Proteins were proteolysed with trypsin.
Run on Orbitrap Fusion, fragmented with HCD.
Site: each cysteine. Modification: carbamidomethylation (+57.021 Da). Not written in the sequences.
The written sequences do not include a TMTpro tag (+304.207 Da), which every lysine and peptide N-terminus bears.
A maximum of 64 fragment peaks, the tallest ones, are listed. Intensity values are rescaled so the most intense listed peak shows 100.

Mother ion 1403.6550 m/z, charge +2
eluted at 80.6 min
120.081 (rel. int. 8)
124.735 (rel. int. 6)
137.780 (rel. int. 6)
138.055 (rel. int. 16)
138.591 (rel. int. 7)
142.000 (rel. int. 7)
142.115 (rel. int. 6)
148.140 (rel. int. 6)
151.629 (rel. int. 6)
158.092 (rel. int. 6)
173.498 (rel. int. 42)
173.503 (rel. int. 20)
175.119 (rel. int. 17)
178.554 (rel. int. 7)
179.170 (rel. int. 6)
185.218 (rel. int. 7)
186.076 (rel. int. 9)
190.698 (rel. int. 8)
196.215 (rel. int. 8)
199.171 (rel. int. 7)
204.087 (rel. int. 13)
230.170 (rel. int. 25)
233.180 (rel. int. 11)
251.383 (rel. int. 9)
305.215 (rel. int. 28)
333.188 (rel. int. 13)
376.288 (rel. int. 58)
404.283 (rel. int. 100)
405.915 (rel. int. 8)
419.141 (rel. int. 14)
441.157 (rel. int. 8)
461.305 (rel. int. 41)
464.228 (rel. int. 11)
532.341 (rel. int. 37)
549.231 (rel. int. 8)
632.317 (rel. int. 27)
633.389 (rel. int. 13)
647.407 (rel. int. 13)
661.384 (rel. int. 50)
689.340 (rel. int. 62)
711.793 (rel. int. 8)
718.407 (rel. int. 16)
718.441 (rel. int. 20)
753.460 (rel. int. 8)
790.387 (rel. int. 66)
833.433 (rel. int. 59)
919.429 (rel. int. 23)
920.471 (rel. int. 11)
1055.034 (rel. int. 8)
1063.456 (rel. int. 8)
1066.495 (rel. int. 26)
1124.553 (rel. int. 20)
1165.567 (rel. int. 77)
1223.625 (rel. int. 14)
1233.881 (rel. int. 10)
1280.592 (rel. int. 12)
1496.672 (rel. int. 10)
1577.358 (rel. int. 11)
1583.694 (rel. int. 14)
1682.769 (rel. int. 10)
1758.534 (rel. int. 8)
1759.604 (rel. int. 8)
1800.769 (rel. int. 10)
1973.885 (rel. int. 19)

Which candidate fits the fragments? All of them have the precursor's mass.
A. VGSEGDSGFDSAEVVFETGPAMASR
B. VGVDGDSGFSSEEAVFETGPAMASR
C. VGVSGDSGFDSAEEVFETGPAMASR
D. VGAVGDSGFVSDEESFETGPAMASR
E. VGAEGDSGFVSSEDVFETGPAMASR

E, peptide VGAEGDSGFVSSEDVFETGPAMASR. In terms of matched b and y ions, the counts are 11 for A, 11 for B, 12 for C, 11 for D and 23 for E.

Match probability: 0.99
Peak assignments:
404.28: b1
1165.57: y11
790.39: y8
689.34: y7
833.43: b6
376.29: a1
661.38: b4
461.31: b2
532.34: b3
305.22: whole tag
632.32: y6
1066.50: y10
919.43: y9
1124.55: b9
1973.89: y19
175.12: y1
718.41: b5
1583.69: y15
1223.63: b10
419.14: internal SSED
633.39: a4
333.19: y3
1280.59: y12
920.47: b7
464.23: y4
1682.77: y16
1496.67: y14
120.08: imm F
158.09: y1-NH3